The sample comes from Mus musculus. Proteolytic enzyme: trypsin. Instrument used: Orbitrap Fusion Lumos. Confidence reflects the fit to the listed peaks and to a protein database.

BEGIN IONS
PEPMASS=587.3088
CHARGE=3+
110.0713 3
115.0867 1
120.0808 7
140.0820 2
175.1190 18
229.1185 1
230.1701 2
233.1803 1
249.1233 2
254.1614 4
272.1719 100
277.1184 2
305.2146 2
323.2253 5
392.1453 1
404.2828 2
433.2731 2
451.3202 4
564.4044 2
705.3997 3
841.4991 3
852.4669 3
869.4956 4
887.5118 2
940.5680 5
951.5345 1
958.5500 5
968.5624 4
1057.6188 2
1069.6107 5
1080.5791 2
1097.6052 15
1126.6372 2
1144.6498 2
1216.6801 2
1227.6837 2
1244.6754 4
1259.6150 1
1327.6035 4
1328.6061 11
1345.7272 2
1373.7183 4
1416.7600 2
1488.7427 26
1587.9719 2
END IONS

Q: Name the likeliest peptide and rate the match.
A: (+304.21)-RGFGFVEFEDPR
Reliability: 99%

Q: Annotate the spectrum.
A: 120.0808 -> imm(F), 175.1190 -> y1, 229.1185 -> int VE, 249.1233 -> int EF-CO, 254.1614 -> y2-H2O, 272.1719 -> y2, 277.1184 -> int EF, 305.2146 -> intact tag, 392.1453 -> int FED, 705.3997 -> b4-NH3, 841.4991 -> a5, 852.4669 -> b5-NH3, 869.4956 -> b5, 940.5680 -> a6, 951.5345 -> b6-NH3, 968.5624 -> b6, 1069.6107 -> a7, 1080.5791 -> b7-NH3, 1097.6052 -> b7, 1216.6801 -> a8, 1244.6754 -> b8, 1345.7272 -> a9, 1373.7183 -> b9, 1488.7427 -> b10

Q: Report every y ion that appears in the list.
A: y1 and y2.

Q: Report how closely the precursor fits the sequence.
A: Theoretical m/z = 587.3077, thus error = +1.8 ppm.

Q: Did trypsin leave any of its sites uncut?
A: 1 altogether: after R1.

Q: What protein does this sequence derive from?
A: Serine/arginine-rich splicing factor 5 (Srsf5, O35326), residues 37 to 48.